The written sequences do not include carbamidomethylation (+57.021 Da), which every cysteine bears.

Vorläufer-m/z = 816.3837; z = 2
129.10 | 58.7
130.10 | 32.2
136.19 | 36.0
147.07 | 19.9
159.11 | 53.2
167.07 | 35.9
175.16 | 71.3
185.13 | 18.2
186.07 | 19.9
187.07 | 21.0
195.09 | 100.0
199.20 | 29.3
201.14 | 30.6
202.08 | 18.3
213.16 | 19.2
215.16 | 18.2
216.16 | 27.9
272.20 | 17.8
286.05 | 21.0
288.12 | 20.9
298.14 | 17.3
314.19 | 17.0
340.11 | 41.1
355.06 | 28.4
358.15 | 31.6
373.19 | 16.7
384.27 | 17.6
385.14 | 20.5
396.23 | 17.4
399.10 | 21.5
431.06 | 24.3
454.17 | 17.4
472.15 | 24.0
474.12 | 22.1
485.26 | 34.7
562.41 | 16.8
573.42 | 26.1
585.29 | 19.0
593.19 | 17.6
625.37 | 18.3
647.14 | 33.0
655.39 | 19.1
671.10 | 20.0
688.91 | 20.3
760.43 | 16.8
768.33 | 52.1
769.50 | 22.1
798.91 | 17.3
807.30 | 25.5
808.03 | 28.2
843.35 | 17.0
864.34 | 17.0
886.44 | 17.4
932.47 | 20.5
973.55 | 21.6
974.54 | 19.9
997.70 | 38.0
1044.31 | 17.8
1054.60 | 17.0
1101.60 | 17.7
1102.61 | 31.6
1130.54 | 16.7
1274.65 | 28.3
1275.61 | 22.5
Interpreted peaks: 175.16 -> y(1), 485.26 -> y(3), 655.39 -> y(5), 768.33 -> y(6), 997.70 -> y(8), 1274.65 -> y(10), 195.09 -> b(2), 358.15 -> b(3), 472.15 -> b(4), 864.34 -> b(7), 340.11 -> b(3)-H2O, 454.17 -> b(4)-H2O, 1130.54 -> b(10)-NH3, 167.07 -> a(2), 807.30 -> p-H2O++, 136.19 -> imm(Y), 769.50 -> y(6) isotope, 1275.61 -> y(10) isotope
First choice: HGYNYNDIAVFYR
ID confidence: confident, 99%
Mods: none | Elemental formula: C76H102N20O21 | Monoisotopic mass: 1630.7528 Da | Backbone bonds with an ion: 8 of 12 | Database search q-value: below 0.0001 | Organism: Mycolicibacterium smegmatis | Neutral mass: 1630.753 Da

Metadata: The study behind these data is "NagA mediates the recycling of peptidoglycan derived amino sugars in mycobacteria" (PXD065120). The biological source of the sample is Mycolicibacterium smegmatis. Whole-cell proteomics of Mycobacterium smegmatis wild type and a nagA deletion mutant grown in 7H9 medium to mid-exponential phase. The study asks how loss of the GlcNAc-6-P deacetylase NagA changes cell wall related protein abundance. Conditions of this sample: material: whole cells; medium: Middlebrook 7H9; time: mid-exponential phase (OD600 0.8); genotype: nagA deletion mutant. Proteins were digested with trypsin. Spectrometer: Orbitrap Fusion. Fragments were measured at unit resolution, so match them within 0.5 m/z.